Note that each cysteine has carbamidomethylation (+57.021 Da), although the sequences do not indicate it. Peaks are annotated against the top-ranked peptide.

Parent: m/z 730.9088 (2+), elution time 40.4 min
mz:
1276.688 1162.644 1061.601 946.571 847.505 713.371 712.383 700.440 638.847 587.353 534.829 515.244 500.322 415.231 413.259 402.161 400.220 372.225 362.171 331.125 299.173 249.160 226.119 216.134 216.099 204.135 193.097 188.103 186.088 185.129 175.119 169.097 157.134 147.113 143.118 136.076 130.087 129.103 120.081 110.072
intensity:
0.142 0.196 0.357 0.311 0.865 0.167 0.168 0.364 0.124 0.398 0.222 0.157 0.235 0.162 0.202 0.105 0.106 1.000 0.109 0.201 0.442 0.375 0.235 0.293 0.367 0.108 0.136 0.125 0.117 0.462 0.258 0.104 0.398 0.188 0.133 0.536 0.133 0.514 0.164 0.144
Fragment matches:
mz,ion
120.081,imm F
129.103,y1-H2O
130.087,y1-NH3
147.113,y1
157.134,a2
185.129,b2
186.088,int(AN)
188.103,int(NT-CO)
216.099,int(NT)
216.134,int(SK)
226.119,int(PQ)
299.173,b3
331.125,int(NTD)
362.171,int(DVF)
372.225,y3
400.220,b4
402.161,int(ANTD)
500.322,y4
515.244,b5
587.353,y5
638.847,y11++
700.440,y6
847.505,y7
946.571,y8
1061.601,y9
1162.644,y10
1276.688,y11
ID: LANTDVFLSKPQK
Certainty: 99%
Other contenders: none found
Modified residues: none
Formula: C66H109N17O20
Precursor mass error: -0.3 ppm
Protein: Peroxiredoxin-like 2A (PRXL2A, Q9BRX8)
Location: 31-43
Organism: Homo sapiens
Residues the ladder does not order: L1-A2, P11-Q12

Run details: Sampled organism(s): Homo sapiens. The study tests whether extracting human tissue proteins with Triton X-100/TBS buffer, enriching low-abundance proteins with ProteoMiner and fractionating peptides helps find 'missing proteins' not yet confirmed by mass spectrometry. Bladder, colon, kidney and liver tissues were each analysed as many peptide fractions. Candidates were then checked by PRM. Recorded for this sample: material: liver tissue; method: LC-MS/MS, Q Exactive HF. Fragmented by HCD.